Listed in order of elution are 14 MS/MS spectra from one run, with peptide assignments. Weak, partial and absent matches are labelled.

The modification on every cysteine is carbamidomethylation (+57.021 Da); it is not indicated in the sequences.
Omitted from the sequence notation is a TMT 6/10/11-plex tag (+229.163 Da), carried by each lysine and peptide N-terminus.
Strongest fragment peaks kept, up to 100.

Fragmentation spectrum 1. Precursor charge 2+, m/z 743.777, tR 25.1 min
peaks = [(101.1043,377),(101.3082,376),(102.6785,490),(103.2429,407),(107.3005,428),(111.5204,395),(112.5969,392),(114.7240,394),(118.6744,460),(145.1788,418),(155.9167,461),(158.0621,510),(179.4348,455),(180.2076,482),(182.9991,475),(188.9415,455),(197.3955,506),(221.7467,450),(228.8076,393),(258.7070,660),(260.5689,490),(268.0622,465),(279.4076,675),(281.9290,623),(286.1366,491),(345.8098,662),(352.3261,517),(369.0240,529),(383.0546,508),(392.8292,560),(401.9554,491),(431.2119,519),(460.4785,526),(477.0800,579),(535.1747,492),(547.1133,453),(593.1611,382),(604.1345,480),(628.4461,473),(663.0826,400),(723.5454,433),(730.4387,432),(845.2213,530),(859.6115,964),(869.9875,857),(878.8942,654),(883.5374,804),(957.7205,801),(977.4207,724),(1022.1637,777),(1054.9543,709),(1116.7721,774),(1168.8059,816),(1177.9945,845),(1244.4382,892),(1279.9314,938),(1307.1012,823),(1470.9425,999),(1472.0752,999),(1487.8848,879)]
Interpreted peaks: no ion series assigned
Top hit: unassigned

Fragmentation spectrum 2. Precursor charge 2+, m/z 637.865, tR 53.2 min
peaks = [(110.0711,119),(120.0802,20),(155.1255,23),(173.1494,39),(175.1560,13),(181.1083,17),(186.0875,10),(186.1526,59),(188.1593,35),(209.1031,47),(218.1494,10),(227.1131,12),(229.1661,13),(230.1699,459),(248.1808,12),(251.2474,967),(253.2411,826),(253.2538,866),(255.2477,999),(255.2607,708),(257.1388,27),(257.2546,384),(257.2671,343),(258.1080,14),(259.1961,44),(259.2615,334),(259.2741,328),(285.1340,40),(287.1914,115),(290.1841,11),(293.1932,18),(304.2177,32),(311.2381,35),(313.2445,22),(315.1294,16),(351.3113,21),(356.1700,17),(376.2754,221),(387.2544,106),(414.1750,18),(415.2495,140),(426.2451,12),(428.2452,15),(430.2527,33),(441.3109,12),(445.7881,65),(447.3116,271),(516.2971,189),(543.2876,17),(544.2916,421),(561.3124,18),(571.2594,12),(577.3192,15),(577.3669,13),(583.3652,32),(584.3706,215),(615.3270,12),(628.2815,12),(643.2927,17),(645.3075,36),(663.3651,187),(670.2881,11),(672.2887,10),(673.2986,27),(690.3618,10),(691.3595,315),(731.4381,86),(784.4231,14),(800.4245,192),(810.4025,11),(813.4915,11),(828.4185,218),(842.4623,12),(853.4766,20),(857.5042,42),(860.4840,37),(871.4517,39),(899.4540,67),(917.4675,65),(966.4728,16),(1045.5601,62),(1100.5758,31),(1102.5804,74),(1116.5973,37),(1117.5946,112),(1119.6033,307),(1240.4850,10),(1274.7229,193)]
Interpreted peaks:
Imm-H	110.0711
Imm-F	120.0802
intact tag	230.1699
a1	259.1961
b1	287.1914
FHA internal	356.1700
y1	376.2754
a2	387.2544
EFH internal	414.1750
b2	415.2495
y2	447.3116
a3	516.2971
b3	544.2916
y3	584.3706
a4	663.3651
b4	691.3595
y4	731.4381
a5	800.4245
b5-H2O	810.4025
b5	828.4185
y5-H2O	842.4623
y5	860.4840
b6	899.4540
p	1274.7229
Top hit: GQEFHAK (99%)

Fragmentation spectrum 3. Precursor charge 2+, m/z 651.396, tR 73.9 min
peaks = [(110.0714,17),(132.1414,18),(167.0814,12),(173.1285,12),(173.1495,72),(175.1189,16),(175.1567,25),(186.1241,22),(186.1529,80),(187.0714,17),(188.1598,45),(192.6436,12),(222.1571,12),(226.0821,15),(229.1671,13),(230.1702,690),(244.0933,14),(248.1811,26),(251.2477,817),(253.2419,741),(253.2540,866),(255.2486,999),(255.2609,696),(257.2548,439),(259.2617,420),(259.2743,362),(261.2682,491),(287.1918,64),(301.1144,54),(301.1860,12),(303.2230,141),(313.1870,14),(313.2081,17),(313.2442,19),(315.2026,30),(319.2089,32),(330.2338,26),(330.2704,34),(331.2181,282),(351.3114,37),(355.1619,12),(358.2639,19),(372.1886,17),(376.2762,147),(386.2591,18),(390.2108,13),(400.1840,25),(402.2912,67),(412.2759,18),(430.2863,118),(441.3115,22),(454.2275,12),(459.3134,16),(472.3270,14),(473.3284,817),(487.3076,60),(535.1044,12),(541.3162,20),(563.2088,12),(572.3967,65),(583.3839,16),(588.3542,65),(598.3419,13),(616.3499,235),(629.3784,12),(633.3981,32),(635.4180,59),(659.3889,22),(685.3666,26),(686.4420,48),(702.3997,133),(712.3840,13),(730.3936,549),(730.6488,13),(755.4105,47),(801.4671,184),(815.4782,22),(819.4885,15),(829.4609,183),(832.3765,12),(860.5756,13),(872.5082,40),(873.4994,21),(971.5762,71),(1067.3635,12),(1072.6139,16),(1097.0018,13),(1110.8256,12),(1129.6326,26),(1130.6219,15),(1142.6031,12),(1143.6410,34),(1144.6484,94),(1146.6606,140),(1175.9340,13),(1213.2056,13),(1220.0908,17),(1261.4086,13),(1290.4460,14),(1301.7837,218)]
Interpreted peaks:
intact tag	230.1702
GEN internal	301.1144
a1	303.2230
b1	331.2181
y1-H2O	358.2639
y1	376.2762
VGEN internal	400.1840
a2	402.2912
b2-H2O	412.2759
b2	430.2863
a3	459.3134
y2	473.3284
b3	487.3076
y3	572.3967
a4	588.3542
b4-H2O	598.3419
b4	616.3499
y4	686.4420
a5	702.3997
b5-H2O	712.3840
b5	730.3936
a6	801.4671
y5	815.4782
b6	829.4609
y6	872.5082
y7	971.5762
p	1301.7837
Top hit: TVGENVPK (99%)

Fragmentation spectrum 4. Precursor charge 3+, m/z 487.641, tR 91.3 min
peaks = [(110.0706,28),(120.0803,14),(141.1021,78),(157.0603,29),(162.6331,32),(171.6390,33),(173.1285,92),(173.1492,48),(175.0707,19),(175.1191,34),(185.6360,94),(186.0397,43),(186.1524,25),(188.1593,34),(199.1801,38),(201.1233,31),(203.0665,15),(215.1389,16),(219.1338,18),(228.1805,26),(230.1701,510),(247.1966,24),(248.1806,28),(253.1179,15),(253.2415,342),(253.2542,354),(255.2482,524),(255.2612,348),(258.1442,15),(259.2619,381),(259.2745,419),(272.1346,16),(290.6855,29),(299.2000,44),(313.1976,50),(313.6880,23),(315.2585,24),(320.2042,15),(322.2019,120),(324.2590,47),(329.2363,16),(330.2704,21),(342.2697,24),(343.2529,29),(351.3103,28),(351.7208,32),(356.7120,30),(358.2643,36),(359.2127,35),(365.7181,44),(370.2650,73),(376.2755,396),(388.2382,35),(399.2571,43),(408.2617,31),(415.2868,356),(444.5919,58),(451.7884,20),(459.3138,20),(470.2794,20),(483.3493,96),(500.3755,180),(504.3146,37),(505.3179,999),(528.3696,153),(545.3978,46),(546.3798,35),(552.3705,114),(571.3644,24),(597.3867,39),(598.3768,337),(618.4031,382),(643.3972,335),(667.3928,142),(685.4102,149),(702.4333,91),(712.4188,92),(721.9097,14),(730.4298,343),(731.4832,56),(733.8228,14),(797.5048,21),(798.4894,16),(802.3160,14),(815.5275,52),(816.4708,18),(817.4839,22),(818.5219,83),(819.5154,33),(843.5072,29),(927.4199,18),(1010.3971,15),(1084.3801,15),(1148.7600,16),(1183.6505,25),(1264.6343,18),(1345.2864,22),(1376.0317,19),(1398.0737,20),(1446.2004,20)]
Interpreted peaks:
intact tag	230.1701
b1	329.2363
y1-H2O	358.2643
y1	376.2755
y2	505.3179
y3	618.4031
b4	643.3972
a5	702.4333
b5-H2O	712.4188
b5	730.4298
y4	731.4832
y5	818.5219
b6	843.5072
Top hit: VSINSLIEK (95%)

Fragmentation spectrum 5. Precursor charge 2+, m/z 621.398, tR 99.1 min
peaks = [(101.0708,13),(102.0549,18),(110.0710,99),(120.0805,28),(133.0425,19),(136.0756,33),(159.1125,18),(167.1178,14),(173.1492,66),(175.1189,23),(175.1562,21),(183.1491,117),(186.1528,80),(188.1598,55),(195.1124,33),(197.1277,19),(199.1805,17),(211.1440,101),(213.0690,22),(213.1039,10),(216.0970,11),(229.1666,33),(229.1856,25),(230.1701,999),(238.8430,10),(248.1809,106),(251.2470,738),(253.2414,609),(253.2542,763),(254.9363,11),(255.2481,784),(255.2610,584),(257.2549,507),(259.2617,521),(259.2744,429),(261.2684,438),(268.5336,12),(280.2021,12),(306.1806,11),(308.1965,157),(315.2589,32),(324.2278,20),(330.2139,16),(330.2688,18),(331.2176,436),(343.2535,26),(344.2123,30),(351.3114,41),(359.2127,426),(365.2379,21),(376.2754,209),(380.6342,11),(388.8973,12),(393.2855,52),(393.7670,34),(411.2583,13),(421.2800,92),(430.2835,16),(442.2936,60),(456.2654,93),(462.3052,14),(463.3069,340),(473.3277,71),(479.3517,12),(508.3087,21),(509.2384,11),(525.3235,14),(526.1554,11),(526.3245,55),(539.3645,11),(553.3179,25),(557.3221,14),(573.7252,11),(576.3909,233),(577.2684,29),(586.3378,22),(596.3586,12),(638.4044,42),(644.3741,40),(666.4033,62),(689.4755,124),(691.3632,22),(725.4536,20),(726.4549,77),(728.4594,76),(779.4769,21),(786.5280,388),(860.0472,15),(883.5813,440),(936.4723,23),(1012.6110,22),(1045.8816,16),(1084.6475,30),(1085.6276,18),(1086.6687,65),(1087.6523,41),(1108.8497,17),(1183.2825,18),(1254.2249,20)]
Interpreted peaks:
Imm-E	102.0549
intact tag	230.1701
PPL internal	308.1965
PLI internal	324.2278
a1	331.2176
b1	359.2127
y1	376.2754
y5++	393.7670
PLIS internal	411.2583
PPLI internal	421.2800
y6++	442.2936
b2	456.2654
y2	463.3069
PPLIS internal	508.3087
a3	525.3235
b3	553.3179
y3	576.3909
a4	638.4044
b4	666.4033
y4	689.4755
y5	786.5280
y6	883.5813
Top hit: EPPLISK (85%); or something else (15%)

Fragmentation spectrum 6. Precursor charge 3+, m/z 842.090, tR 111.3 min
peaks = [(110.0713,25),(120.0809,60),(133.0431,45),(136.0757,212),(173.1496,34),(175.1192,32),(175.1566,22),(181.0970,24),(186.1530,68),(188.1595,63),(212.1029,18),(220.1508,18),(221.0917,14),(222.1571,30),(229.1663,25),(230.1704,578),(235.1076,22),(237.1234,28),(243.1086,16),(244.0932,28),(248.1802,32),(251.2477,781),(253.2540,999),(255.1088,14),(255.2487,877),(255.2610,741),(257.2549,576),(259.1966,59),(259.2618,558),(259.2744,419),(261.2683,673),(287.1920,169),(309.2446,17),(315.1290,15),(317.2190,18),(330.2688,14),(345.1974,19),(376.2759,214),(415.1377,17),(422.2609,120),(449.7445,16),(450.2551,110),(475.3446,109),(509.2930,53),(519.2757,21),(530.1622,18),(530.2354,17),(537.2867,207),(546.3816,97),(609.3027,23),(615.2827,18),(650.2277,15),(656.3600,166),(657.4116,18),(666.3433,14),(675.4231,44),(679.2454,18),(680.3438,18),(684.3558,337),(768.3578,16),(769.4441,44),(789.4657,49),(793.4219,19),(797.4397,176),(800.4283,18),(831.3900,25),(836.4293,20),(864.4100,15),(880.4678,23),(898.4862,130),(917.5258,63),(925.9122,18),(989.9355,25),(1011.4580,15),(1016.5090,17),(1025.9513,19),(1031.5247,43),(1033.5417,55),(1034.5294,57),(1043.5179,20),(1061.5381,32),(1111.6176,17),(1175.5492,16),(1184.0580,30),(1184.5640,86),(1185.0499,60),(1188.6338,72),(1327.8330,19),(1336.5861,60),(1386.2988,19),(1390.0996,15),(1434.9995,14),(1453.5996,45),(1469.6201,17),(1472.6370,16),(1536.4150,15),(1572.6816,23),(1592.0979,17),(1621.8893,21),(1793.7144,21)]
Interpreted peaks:
Imm-F	120.0809
Imm-C(cam)	133.0431
Imm-Y	136.0757
intact tag	230.1704
GAN internal	243.1086
DGA internal	244.0932
a1	259.1966
b1	287.1920
ANE internal	315.1290
y1	376.2759
a2	422.2609
b2	450.2551
y2	475.3446
a3	509.2930
b3-H2O	519.2757
b3	537.2867
y3	546.3816
a4	656.3600
y4-H2O	657.4116
b4-H2O	666.3433
y4	675.4231
b4	684.3558
a5	769.4441
y5	789.4657
b5	797.4397
y13++	864.4100
b6-H2O	880.4678
b6	898.4862
y7	917.5258
b15++	989.9355
Top hit: GYSFITYCDRDGANEAVK (99%)

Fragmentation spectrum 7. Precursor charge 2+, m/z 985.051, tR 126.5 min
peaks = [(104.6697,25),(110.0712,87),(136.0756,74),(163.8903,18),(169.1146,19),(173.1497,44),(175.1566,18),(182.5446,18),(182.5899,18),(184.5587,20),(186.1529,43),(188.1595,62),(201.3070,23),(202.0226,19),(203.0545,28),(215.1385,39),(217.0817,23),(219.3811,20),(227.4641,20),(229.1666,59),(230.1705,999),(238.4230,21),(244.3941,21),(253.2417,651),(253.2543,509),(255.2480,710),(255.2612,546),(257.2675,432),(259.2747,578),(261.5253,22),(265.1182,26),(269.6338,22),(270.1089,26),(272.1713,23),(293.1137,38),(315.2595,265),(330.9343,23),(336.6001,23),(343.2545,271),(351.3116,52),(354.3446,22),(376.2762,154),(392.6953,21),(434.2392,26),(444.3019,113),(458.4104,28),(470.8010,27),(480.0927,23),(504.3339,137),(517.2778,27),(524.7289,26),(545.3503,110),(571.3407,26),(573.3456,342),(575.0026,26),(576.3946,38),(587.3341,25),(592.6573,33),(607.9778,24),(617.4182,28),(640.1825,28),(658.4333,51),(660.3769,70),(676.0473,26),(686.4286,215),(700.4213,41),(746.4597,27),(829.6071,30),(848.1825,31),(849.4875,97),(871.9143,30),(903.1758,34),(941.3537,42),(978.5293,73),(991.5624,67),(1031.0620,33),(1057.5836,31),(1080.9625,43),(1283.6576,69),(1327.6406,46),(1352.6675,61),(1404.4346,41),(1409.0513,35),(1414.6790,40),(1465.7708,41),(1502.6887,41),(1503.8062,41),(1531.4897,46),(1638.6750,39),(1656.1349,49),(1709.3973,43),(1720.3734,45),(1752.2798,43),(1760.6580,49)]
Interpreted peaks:
Imm-Y	136.0756
intact tag	230.1705
a1	315.2595
b1	343.2545
y1	376.2762
b2	444.3019
y2	504.3339
a3	545.3503
b3	573.3456
y3	617.4182
a4	658.4333
b4	686.4286
y4	746.4597
b5	849.4875
b6	978.5293
y7	991.5624
y9	1283.6576
b10	1352.6675
b11	1465.7708
Top hit: ITEIYEGTSEIQK (99%)

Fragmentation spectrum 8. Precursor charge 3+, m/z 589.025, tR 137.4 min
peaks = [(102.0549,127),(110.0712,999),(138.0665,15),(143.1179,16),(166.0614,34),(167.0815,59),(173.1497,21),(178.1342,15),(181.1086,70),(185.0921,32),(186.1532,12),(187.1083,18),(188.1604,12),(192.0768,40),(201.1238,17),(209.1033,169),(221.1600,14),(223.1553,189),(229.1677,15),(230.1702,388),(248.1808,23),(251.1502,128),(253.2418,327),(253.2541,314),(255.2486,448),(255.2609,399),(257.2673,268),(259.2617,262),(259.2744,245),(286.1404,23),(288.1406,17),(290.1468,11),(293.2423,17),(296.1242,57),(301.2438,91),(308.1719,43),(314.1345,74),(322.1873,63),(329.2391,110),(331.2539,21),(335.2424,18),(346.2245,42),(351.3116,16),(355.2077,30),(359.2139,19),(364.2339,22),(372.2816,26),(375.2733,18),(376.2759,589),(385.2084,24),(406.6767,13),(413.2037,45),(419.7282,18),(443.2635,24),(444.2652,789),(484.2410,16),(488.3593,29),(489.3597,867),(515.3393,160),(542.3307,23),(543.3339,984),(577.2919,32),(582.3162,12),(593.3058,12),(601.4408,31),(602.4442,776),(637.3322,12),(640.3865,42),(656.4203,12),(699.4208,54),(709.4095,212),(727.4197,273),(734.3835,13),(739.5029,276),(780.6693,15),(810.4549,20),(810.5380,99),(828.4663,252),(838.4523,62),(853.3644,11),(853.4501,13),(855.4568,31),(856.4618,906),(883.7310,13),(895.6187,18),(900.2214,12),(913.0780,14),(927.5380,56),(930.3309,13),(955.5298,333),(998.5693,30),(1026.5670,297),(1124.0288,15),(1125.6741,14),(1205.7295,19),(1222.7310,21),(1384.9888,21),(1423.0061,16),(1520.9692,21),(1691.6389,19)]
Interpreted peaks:
Imm-E	102.0549
Imm-H	110.0712
PS-H2O internal	167.0815
AH-CO internal	181.1086
PS internal	185.0921
AH internal	209.1033
HL-CO internal	223.1553
intact tag	230.1702
HL internal	251.1502
PSE-H2O internal	296.1242
a1	301.2438
VAH internal	308.1719
PSE internal	314.1345
AHL internal	322.1873
b1	329.2391
HLI internal	364.2339
y1	376.2759
VPSE internal	413.2037
b2	444.2652
PSEVA internal	484.2410
y2	489.3597
a3	515.3393
b3	543.3339
b9++	582.3162
y3	602.4442
b4	640.3865
a5	699.4208
b5-H2O	709.4095
b5	727.4197
y4	739.5029
y5	810.5380
a6	828.4663
b6-H2O	838.4523
b6	856.4618
a7	927.5380
b7	955.5298
a8	998.5693
b8	1026.5670
y8	1125.6741
y9	1222.7310
Top hit: VDVPSEVAHLIK (99%)

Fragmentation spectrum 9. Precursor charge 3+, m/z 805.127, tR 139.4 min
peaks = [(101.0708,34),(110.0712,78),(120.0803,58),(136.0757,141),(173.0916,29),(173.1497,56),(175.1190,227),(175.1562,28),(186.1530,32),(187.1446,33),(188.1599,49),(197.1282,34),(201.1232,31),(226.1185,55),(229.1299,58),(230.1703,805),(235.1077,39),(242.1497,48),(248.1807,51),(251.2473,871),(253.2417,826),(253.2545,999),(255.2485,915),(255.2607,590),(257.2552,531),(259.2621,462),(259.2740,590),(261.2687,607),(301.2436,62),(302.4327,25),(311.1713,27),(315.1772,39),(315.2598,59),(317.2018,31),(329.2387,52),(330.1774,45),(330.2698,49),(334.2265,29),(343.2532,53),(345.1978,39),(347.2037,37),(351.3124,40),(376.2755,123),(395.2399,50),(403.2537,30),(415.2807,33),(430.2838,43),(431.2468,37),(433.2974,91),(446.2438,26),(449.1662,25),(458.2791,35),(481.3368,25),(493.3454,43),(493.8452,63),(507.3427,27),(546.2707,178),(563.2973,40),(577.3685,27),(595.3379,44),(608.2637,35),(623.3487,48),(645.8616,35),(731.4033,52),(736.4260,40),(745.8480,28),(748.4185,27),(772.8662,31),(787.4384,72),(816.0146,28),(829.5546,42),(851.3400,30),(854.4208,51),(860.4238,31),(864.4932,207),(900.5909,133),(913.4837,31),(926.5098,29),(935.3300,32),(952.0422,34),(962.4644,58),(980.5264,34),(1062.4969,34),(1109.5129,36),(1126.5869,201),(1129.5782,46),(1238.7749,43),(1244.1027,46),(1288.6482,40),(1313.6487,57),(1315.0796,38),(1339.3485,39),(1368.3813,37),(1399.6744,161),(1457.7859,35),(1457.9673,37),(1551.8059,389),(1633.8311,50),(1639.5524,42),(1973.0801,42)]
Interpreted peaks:
Imm-Q	101.0708
y1	175.1190
intact tag	230.1703
a1	315.2598
b1	343.2532
b3++	415.2807
b5++	507.3427
y6	731.4033
b3	829.5546
b4	900.5909
y9	1062.4969
b7	1238.7749
Top hit: IKEALPQITDDVTENIR (40%); or something else (60%)
Probable second peptide in the scan: SNDKLSADFDIQYLTAR [z=3] - y3 347.2037, b2 431.2468, b3 546.2707, y5 623.3487, y7 864.4932, y9 1126.5869, y12 1399.6744, b10 1551.8059

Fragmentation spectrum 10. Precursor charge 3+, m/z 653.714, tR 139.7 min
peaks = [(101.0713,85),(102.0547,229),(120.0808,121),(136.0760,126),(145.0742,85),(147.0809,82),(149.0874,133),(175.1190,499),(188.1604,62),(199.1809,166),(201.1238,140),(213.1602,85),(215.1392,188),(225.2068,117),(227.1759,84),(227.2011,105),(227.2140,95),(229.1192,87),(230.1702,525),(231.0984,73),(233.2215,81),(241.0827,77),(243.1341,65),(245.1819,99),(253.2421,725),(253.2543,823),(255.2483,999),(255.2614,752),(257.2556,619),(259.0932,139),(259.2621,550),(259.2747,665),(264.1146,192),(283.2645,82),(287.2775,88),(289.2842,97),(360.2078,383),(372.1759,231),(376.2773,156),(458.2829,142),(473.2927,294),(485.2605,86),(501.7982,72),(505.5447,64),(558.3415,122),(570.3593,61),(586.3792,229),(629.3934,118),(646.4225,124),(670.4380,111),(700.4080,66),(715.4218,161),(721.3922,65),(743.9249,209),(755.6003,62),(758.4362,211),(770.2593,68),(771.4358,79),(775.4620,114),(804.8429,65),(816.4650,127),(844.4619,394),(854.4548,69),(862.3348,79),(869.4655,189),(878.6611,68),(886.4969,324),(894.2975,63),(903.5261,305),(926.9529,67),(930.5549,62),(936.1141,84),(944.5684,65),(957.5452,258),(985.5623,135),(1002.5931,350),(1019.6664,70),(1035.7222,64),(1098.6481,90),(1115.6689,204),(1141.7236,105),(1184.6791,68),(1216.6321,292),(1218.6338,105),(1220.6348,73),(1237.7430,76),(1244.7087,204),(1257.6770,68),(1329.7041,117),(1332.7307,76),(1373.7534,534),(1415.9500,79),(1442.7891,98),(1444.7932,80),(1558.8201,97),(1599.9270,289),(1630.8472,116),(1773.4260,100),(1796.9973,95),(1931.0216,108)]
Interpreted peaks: no ion series assigned
Top hit: none found

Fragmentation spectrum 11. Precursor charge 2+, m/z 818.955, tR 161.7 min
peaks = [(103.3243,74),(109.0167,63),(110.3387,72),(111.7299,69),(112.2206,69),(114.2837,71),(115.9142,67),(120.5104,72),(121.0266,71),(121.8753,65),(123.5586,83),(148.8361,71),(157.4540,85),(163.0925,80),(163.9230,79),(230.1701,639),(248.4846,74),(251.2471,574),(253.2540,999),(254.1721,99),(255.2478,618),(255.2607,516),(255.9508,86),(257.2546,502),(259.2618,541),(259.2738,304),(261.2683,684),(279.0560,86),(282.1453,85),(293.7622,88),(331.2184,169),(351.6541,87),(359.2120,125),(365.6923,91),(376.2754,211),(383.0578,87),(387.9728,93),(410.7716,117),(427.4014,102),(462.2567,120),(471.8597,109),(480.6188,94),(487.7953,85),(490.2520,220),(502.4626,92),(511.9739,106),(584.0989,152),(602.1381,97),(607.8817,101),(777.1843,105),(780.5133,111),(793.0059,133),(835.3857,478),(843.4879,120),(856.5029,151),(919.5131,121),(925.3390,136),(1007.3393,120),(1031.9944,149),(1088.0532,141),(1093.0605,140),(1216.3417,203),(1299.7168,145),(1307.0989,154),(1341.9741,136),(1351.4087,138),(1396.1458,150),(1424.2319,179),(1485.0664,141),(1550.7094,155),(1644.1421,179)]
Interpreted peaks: no ion series assigned
Top hit: none found

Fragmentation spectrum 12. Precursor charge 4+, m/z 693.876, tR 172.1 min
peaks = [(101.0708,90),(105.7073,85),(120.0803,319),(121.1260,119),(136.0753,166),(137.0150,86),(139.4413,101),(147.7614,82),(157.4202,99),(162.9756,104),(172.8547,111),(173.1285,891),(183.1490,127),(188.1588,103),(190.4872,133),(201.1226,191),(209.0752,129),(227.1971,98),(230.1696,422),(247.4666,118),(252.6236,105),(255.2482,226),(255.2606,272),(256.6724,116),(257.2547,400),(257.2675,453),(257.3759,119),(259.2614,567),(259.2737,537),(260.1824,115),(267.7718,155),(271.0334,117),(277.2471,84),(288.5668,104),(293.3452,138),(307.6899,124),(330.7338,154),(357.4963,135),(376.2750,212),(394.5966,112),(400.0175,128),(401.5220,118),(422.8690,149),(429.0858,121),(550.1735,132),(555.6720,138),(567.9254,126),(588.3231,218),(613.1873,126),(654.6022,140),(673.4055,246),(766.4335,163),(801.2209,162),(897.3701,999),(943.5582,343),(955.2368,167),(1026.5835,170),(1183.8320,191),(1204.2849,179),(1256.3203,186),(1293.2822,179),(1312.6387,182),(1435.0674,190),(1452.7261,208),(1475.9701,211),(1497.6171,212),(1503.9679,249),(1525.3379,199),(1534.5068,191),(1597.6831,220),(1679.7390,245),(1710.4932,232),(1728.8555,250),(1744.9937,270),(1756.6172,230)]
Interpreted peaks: no ion series assigned
Top hit: unassigned

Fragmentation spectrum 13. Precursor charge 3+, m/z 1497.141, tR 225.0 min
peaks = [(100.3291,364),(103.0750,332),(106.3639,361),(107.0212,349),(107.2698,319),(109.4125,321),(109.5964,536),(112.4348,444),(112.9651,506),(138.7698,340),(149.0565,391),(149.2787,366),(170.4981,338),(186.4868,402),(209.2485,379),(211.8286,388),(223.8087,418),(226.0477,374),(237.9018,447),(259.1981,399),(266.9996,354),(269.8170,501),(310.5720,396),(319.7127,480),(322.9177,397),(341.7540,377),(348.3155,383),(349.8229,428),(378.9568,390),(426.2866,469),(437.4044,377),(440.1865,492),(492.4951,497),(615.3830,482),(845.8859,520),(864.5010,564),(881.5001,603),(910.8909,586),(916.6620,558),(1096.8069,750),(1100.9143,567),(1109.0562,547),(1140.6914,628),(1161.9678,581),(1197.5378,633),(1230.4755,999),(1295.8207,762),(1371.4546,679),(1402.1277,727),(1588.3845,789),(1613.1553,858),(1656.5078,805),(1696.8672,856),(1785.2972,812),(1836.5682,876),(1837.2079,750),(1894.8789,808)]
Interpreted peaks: no ion series assigned
Top hit: no reliable match

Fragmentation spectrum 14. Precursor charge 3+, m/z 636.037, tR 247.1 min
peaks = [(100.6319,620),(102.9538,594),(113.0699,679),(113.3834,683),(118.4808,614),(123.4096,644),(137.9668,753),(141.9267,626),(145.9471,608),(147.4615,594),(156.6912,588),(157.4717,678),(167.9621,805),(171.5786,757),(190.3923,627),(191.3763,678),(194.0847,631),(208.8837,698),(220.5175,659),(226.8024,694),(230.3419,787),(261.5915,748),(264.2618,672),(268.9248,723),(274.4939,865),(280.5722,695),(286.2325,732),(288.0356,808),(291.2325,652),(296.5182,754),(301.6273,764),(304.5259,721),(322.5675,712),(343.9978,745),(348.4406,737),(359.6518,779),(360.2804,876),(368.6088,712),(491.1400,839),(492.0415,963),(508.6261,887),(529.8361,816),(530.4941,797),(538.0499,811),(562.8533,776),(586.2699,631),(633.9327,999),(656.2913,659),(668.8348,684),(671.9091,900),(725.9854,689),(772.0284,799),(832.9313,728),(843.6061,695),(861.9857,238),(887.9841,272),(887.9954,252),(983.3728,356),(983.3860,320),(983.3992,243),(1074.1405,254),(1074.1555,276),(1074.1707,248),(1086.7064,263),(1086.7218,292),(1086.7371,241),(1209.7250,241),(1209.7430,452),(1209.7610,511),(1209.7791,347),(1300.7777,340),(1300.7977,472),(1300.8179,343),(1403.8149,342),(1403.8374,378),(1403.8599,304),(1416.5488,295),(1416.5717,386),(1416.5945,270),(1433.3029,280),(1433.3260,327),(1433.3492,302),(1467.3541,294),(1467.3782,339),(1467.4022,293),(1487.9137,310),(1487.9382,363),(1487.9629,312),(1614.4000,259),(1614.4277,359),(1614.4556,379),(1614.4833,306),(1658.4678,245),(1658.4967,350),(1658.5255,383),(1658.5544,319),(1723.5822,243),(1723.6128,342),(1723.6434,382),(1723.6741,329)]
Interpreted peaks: no ion series assigned
Top hit: unknown

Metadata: Derived from Mytilus galloprovincialis. Conditions of this sample: material: oocytes; multiplexed conditions: seawater control, DMSO 1.5 M, ethylene glycol 1.5 M, each cryoprotectant with flash freezing or monitored slow freezing; fraction: 4. The digest was prepared with trypsin. Acquisition was done on LTQ Orbitrap Elite.